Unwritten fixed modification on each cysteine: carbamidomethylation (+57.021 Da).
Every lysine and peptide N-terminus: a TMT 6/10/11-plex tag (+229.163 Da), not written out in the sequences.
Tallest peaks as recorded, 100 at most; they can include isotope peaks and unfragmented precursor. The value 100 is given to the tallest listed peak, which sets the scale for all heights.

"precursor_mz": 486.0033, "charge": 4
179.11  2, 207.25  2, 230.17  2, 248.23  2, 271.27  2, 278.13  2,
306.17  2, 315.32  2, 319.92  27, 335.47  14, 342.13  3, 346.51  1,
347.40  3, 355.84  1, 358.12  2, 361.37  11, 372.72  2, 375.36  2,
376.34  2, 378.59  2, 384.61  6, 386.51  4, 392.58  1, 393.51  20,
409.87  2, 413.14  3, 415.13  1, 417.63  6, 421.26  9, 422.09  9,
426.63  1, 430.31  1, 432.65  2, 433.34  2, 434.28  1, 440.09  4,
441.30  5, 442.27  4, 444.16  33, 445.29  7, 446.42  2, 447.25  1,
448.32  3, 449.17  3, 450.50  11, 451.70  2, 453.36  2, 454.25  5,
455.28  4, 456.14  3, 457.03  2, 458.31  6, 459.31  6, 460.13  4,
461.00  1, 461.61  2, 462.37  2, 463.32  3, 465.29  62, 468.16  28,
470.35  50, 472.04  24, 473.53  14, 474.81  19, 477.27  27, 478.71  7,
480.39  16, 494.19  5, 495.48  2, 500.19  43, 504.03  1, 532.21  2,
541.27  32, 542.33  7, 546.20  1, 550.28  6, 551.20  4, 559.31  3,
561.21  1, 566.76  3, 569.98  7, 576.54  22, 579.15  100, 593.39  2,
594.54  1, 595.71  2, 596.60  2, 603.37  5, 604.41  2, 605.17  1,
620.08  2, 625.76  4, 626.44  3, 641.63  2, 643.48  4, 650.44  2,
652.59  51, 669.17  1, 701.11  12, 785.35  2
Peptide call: VDPPM[Oxidation]GEEGN[Deamidated]HKR
Chance of being right: 85%
Close rivals: VDPP[Oxidation]MGEEGN[Deamidated]HKR (prob. 10%)
Formula: C76[13C]8H135N21[15N]2O27S | Bond coverage: 7 of 12 | Observed mass: 1939.984 Da
Annotation (first sequence): {"319.92": "b4++", "335.47": "y3++", "421.26": "y5++", "422.09": "b6++", "444.16": "b2+", "445.29": "b2+ iso1", "500.19": "y11+++", "541.27": "b3+", "542.33": "b3+ iso1", "579.15": "y8++ or b9++", "652.59": "y9++", "701.11": "y10++", "785.35": "b5+"}

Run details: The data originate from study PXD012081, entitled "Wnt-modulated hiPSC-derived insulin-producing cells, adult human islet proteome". The sample was sourced from Homo sapiens. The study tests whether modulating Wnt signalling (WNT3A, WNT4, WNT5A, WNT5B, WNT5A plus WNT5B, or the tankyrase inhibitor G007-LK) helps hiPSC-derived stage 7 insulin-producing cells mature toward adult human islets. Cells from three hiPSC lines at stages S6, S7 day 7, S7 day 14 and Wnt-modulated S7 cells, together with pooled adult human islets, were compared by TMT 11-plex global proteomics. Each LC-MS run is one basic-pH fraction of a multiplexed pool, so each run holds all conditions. Sample details: run type: fraction series; material: hiPSC-derived pancreatic endocrine cells and adult pancreatic islets (mixed in TMT pool); extract: basic pH reversed-phase peptide fraction. The proteins underwent trypsin digestion. Measured on Orbitrap Fusion (CID). Fragment masses are of low resolution, good to about 0.5 m/z.